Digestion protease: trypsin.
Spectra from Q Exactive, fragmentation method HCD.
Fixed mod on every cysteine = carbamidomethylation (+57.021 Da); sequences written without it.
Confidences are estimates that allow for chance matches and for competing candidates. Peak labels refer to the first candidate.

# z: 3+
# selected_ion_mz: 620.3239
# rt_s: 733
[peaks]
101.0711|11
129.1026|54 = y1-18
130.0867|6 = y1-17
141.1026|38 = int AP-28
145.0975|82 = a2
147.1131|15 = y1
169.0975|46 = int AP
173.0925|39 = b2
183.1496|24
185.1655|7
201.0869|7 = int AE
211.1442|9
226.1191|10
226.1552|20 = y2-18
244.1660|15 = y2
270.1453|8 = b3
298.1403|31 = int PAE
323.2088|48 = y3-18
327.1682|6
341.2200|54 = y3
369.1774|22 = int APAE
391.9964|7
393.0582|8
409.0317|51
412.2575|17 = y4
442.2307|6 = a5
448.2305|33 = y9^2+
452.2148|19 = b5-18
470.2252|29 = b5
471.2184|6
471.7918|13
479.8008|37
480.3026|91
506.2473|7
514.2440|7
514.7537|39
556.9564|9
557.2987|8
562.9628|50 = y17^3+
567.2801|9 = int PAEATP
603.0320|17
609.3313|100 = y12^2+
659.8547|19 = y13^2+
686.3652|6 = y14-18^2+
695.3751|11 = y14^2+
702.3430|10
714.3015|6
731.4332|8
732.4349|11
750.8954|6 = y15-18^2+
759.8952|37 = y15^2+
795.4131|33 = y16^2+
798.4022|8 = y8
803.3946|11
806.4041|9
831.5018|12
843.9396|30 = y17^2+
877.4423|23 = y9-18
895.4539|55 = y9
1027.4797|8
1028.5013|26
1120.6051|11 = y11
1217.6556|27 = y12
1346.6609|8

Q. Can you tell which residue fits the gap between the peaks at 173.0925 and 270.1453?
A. With a residue mass of 97.0528, proline (P) matches the gap of 97.0528.

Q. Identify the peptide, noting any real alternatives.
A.
- TAPAEATPPKPGEAEAPPK (prob. 99%)